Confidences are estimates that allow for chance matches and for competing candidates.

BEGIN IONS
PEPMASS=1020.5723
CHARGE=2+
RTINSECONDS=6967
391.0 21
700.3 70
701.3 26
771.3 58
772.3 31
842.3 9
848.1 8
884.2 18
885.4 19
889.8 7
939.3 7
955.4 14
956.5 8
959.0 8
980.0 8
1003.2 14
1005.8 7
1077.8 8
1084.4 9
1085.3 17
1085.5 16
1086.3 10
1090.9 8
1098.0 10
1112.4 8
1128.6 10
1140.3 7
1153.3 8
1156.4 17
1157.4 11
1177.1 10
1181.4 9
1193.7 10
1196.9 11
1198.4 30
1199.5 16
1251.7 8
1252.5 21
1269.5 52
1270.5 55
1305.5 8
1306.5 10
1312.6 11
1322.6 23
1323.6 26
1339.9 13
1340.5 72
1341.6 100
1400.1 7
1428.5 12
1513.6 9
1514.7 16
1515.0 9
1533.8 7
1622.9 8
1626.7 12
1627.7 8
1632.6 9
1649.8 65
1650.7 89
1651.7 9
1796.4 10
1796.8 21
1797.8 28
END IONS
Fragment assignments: y3 (391.0); y6 (700.3); y7 (771.3); y9 (955.4); y10 (1084.4); y11 (1198.4); y14 (1513.6); y15 (1626.7); b8 (842.3); b10 (1085.3); b11 (1156.4); b12 (1269.5); b13 (1340.5); b16 (1649.8); b17 (1796.8); y11-NH3 (1181.4); b9-NH3 (939.3); b12-NH3 (1252.5); b13-H2O (1322.6); b15-NH3 (1533.8); y6 isotope (701.3); y7 isotope (772.3); y9 isotope (956.5); b11 isotope (1157.4); y11 isotope (1199.5); y15 isotope (1627.7); b17 isotope (1797.8)
Proposed peptides:
  VTNVLDSLNEALAPLVFPK, probability 0.99
Mods: none; Calculated monoisotopic mass: 2039.1303 Da; Precursor error: -0.1 ppm; Share of listed intensity explained: 53%; Backbone bonds with an ion: 10 of 18

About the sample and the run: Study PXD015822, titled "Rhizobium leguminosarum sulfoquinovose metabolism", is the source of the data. Taxon: Rhizobium cf. leguminosarum. Recorded for this sample: material: whole cell lysate; treatment: sulfoquinovose. Proteolysis: trypsin. Spectra were acquired by CID fragmentation; the instrument was LTQ Orbitrap Elite. Fragment masses are of low resolution, good to about 0.5 m/z.